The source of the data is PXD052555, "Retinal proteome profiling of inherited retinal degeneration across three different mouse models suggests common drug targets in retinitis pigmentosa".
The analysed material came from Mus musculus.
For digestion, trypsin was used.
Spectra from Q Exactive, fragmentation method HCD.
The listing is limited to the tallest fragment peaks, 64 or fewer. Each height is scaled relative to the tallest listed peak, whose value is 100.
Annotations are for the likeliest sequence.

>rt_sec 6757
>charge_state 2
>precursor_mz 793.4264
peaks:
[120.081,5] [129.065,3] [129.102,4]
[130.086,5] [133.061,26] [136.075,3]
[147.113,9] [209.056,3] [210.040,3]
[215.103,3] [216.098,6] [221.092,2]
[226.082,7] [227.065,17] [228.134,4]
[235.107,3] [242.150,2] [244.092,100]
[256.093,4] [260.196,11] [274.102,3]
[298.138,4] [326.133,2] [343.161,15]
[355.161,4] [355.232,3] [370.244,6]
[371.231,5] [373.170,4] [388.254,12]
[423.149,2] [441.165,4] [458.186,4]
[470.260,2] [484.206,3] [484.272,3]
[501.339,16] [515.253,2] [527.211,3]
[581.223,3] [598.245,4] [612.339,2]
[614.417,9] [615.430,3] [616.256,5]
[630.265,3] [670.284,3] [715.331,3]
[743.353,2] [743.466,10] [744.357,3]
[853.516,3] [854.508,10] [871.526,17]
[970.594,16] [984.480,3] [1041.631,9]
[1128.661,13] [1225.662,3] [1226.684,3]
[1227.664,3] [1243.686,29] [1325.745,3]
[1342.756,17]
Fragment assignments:
mz,ion
147.113,y1 +K
260.196,y2 +L
388.254,y3 +Q
501.339,y4 +L
614.417,y5 +L
743.466,y6 +E
871.526,y7 +Q
970.594,y8 +V
1041.631,y9 +A
1128.661,y10 +S
1243.686,y11 +D
1342.756,y12 +V
244.092,b2 +DQ
343.161,b3 +V
458.186,b4 +D
616.256,b6 +SA
715.331,b7 +V
129.102,y1-H2O
130.086,y1-NH3
370.244,y3-H2O
371.231,y3-NH3
853.516,y7-H2O
226.082,b2-H2O
227.065,b2-NH3
326.133,b3-NH3
441.165,b4-NH3
527.211,b5-H2O
598.245,b6-H2O
216.098,a2
215.103,internal-VD
228.134,internal-QV
242.150,internal-LQ
256.093,internal-DSA-H2O
274.102,internal-DSA
355.232,internal-LLQ
373.170,internal-VDSA
470.260,internal-VQEL
484.272,internal-QELL
Ranked matches:
* DQVDSAVQELLQLK (prob. 0.99)
Intensity explained: 78%
Cleavages seen: 12 of 13
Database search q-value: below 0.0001
From protein: Bifunctional glutamate/proline--tRNA ligase (Eprs1, Q8CGC7)
Location: 926-939
Species: Mus musculus
Measured neutral mass: 1584.838 Da
Stretches of unproven order: D1-Q2